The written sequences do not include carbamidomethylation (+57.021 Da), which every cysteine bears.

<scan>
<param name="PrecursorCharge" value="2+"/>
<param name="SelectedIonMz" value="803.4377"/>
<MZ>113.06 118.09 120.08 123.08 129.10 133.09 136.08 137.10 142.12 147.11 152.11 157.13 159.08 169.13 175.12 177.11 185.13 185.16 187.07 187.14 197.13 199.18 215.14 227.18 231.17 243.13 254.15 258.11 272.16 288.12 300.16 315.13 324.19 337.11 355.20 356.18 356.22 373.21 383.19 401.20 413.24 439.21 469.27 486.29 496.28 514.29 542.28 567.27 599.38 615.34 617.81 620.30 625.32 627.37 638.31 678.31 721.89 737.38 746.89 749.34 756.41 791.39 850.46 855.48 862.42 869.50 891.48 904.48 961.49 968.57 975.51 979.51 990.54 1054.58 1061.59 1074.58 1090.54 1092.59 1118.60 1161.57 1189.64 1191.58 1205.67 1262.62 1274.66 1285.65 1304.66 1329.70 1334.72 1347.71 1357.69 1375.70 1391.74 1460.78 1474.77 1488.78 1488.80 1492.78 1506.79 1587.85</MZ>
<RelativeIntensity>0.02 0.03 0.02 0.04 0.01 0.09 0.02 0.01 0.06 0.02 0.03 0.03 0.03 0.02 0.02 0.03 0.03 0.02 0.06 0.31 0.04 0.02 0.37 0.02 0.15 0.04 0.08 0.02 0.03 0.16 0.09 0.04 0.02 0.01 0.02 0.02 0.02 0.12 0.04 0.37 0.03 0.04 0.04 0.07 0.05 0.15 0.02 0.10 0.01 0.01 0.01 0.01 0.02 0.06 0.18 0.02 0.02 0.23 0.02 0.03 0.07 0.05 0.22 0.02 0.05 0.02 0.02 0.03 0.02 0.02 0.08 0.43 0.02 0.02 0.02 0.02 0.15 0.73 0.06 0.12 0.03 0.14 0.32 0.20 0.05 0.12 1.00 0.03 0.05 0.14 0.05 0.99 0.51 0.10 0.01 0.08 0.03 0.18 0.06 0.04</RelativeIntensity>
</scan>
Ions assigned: y1 at 118.09, int AL-CO at 157.13, int TG at 159.08, int AL at 185.13, int GE at 187.07, a2 at 187.14, b2-H2O at 197.13, int IL-CO at 199.18, b2 at 215.14, int IL at 227.18, y2 at 231.17, int EI at 243.13, b3-H2O at 254.15, b3 at 272.16, int TGE at 288.12, int GEI at 300.16, int AGAD[+21.9819] at 337.11, int EIL at 356.22, a4 at 373.21, b4-H2O at 383.19, b4 at 401.20, int GEIL at 413.24, y4 at 439.21, a5 at 486.29, b5-H2O at 496.28, b5 at 514.29, y6 at 567.27, a6 at 599.38, y7-H2O at 620.30, b6 at 627.37, y7 at 638.31, y8 at 737.38, b7 at 756.41, y9 at 850.46, b8 at 869.50, y10-H2O at 961.49, b9 at 968.57, y10 at 979.51, y11-H2O at 1074.58, y11 at 1092.59, y12 at 1205.67, b13 at 1304.66, y13 at 1334.72, a14 at 1347.71, b14-H2O at 1357.69, b14 at 1375.70, y14 at 1391.74, y15-H2O at 1474.77, b15 at 1488.80, y15 at 1492.78
Assignment: ITGEILEIVAGADALV with a sodium ion in place of a proton (+21.982 Da); the site is not settled - probable

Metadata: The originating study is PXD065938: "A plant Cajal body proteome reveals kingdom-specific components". The sample was prepared from Nicotiana benthamiana. Conditions of this sample: material: leaf nuclear fractions and isolated Cajal bodies; extract: fluorescence-activated sorted nuclei and particles, crosslink reversed; method: label-free, Orbitrap Exploris 480, top20 HCD; pooled peak list. Digestion protease: trypsin. Fragment peaks have been charge-reduced to 1+ wherever their charge could be determined.